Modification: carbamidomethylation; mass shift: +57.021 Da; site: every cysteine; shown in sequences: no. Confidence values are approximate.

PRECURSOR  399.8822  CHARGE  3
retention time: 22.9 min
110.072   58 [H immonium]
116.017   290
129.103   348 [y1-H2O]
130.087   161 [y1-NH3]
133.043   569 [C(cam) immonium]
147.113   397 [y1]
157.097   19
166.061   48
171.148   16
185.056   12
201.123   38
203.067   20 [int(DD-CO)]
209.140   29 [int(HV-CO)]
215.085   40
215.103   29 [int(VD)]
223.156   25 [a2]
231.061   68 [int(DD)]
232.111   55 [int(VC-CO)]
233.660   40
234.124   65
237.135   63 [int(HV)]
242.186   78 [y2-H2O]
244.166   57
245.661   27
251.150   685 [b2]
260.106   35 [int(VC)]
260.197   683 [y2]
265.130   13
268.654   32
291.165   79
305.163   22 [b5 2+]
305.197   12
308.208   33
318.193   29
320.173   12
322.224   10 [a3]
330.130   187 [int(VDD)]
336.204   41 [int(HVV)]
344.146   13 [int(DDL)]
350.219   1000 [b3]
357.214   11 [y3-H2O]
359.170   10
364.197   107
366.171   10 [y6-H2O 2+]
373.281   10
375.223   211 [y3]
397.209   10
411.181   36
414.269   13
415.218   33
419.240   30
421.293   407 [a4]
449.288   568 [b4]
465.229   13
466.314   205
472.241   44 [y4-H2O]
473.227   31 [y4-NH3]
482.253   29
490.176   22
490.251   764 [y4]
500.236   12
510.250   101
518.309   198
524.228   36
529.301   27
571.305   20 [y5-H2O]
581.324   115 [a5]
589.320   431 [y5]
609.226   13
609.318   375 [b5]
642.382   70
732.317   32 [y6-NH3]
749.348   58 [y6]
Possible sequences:
  LHVVCVDDLK: firm, 99%
Chemical formula: C52H88N14O16S
Precursor error: +2.0 ppm
Matched intensity: 81%
Protein's organism: Acanthamoeba castellanii

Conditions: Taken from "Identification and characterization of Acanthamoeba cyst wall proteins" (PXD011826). Sample species: Acanthamoeba castellanii str. Neff. Proteomic identification of cyst wall proteins of Acanthamoeba castellanii from purified mature cyst walls. Biological replicates were digested in solution or in gel with trypsin or chymotrypsin and analysed by LC-MS/MS to identify lectin families. Conditions of this sample: strain: Neff; material: purified mature cyst walls. Proteins were digested with trypsin.